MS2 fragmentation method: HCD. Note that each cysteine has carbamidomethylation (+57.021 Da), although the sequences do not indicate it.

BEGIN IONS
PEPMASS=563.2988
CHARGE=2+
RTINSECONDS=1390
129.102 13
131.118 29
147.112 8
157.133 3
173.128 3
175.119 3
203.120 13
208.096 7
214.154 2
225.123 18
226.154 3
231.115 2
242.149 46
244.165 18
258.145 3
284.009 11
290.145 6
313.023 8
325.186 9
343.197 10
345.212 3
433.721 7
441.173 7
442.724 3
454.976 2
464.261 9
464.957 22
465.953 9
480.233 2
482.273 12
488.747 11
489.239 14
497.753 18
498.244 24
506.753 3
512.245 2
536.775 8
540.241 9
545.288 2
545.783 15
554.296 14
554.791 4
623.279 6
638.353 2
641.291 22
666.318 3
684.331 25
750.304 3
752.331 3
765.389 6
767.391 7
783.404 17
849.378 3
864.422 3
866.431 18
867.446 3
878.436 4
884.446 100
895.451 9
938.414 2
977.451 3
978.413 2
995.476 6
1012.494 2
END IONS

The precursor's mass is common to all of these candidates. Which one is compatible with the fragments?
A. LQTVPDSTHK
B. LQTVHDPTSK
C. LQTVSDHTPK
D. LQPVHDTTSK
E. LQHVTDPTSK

C, that is, LQTVSDHTPK.

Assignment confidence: 99%
Ions assigned: 884.446 (y8), 242.149 (b2), 684.331 (y6), 498.244 (y9-NH3^2+), 225.123 (b2-NH3), 244.165 (y2), 497.753 (y9-H2O^2+), 866.431 (y8-H2O), 783.404 (y7), 554.296 (p-H2O^2+), 129.102 (y1-H2O), 482.273 (y4), 343.197 (b3), 464.261 (y4-H2O), 325.186 (b3-H2O), 147.112 (y1), 441.173 (internal-SDHT), 433.721 (y8-H2O^2+), 995.476 (y9-NH3), 290.145 (y5-H2O^2+), 765.389 (y7-H2O), 554.791 (p-NH3^2+), 506.753 (y9^2+), 666.318 (y6-H2O), 345.212 (y3), 226.154 (y2-H2O), 864.422 (b8-H2O), 442.724 (y8^2+), 1012.494 (y9), 214.154 (a2)